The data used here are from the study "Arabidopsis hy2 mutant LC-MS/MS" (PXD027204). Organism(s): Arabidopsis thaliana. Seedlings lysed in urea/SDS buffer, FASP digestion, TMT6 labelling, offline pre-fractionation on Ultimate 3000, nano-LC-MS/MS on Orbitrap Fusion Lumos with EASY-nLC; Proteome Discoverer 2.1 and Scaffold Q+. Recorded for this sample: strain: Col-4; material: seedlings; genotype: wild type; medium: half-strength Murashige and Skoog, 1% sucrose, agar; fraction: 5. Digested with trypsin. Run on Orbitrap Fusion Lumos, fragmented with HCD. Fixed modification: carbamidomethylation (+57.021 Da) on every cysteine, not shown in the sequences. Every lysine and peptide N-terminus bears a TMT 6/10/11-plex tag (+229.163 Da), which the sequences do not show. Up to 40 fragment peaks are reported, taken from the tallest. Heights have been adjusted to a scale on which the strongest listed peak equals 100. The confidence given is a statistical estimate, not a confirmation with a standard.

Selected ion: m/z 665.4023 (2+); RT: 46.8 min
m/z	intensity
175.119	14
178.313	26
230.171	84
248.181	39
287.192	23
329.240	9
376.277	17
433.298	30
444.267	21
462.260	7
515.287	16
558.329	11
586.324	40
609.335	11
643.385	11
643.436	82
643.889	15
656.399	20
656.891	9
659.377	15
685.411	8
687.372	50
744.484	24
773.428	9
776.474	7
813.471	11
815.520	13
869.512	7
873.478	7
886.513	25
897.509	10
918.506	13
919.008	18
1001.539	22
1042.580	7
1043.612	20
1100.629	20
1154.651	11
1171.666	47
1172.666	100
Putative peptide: GPMATPIGK (confident)
PTMs: only the fixed ones
Calculated mass: 1328.7892 Da
Error: +0.6 ppm
Intensity explained: 51%
Cleavages seen: 6 of 8
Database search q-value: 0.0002
Neutral mass: 1328.790 Da
Peak identities: intact tag (230.171), b1 (287.192), y1 (376.277), y2 (433.298), b3 (515.287), a4 (558.329), b4 (586.324), y4 (643.436), p-H2O^2 (656.399), p-NH3^2 (656.891), a5 (659.377), b5 (687.372), y5 (744.484), y6 (815.520), a7 (869.512), b7 (897.509), y8 (1043.612)
Another precursor seems to contribute: VDIQGAQTLR/2 at m/z 665.39, with y1 (175.119), b2 (444.267), b4 (685.411), y7 (773.428), b6 (813.471), y8 (886.513), y9 (1001.539), b8 (1042.580)